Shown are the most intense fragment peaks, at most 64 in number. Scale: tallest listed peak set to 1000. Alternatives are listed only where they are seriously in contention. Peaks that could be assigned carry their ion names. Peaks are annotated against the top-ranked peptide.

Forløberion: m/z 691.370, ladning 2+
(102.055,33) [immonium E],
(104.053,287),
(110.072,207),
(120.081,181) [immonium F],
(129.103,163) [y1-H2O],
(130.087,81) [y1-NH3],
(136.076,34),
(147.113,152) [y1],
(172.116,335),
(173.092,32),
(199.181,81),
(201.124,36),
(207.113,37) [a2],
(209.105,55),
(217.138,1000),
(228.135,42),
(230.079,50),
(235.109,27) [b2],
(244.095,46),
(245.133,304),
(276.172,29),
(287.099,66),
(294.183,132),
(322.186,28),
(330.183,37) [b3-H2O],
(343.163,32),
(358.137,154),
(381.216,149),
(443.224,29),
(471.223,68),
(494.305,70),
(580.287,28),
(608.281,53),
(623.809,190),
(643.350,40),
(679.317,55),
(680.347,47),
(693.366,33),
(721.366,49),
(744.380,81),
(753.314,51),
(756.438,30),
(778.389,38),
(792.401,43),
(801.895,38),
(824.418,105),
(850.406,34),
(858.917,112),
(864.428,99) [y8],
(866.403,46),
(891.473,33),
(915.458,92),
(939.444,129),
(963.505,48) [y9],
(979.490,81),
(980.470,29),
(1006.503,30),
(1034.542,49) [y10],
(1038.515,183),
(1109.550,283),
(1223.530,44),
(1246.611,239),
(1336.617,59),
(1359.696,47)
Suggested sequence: FSIAVTALESESK (0.80)

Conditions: Sample origin: Saccharomyces cerevisiae. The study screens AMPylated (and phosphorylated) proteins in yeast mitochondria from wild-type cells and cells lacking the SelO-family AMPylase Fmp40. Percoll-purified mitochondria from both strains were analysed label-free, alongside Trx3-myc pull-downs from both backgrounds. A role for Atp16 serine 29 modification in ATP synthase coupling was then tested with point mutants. Enzyme used for proteolysis: trypsin. Fragmentation = HCD.